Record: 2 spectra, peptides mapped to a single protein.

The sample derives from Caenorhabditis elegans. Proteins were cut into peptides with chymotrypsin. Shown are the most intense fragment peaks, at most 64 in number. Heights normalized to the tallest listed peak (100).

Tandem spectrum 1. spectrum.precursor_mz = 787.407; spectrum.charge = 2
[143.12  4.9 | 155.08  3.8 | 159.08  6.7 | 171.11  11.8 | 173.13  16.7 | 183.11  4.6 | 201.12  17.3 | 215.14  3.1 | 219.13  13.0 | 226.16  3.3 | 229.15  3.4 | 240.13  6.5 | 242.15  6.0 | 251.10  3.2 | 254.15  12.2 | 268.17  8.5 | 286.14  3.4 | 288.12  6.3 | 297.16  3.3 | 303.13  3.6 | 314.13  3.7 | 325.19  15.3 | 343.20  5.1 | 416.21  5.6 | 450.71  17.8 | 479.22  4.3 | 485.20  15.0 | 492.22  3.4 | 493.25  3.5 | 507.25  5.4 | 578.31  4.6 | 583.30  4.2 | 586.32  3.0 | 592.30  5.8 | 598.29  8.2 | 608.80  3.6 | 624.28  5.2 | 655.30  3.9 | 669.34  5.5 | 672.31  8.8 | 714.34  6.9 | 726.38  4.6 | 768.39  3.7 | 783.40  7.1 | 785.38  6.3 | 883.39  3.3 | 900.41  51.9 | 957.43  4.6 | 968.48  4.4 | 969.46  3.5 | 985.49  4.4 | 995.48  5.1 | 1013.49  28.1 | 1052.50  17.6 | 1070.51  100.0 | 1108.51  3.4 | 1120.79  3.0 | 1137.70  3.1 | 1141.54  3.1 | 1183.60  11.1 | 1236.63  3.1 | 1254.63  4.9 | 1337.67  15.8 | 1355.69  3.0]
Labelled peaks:
219.13	y2
159.08	b2
288.12	b3
416.21	b4
714.34	b7
785.38	b8
900.41	b9
450.71	b9++
1013.49	b10
507.25	b10++
1070.51	b11
1183.60	b12
592.30	b12++
1254.63	b13
1355.69	b14
201.12	y2-H2O
883.39	b9-NH3
995.48	b10-H2O
1052.50	b11-H2O
583.30	b12-H2O++
1236.63	b13-H2O
1337.67	b14-H2O
669.34	b14-H2O++
985.49	a10
143.12	internal IG-CO
171.11	internal IG
226.16	internal KP
242.15	internal GLA
286.14	internal DIG
343.20	internal GLAT
485.20	internal PSNAD
598.29	internal PSNADI
Leading candidate: TGEKPSNADIGLATVT - confident, 99%

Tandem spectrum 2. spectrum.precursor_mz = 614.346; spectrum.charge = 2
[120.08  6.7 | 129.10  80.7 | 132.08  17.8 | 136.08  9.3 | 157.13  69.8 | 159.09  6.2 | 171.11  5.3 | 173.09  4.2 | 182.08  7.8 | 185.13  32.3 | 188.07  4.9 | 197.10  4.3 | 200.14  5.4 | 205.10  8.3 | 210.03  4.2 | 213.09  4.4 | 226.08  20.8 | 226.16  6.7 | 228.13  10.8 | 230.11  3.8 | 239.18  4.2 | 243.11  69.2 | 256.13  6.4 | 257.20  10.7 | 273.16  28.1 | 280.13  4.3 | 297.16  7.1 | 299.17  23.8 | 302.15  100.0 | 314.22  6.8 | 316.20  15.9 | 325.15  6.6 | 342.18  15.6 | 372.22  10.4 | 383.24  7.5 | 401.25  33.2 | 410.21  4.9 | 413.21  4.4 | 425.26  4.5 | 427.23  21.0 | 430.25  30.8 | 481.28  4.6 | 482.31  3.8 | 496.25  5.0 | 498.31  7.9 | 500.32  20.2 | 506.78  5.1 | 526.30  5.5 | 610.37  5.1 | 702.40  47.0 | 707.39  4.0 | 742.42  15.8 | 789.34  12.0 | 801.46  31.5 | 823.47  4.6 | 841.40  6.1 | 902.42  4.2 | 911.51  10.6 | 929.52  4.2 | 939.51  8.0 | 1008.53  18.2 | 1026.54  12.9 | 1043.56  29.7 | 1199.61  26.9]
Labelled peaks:
205.10	y1
302.15	y2
430.25	y3
702.40	y6
801.46	y7
929.52	y8
1043.56	y9
185.13	b2
299.17	b3
427.23	b4
526.30	b5
413.21	y3-NH3
911.51	y8-H2O
1026.54	y9-NH3
410.21	b4-NH3
157.13	a2
498.31	a5
200.14	internal IN-CO
226.16	internal KP
228.13	internal IN
243.11	internal NQ
257.20	internal KK
273.16	internal SGK
314.22	internal GKK
342.18	internal NQV
372.22	internal VSGK
401.25	internal SGKK
159.09	immonium W
Leading candidate: AINQVSGKKPW - confident, 99%

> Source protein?
Fructose-bisphosphate aldolase 1 (aldo-1, P54216).

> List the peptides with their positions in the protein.
TGEKPSNADIGLATVT (242-257), AINQVSGKKPW (288-298).

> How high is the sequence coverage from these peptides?
Sequence coverage is 7% (27 of 366 residues).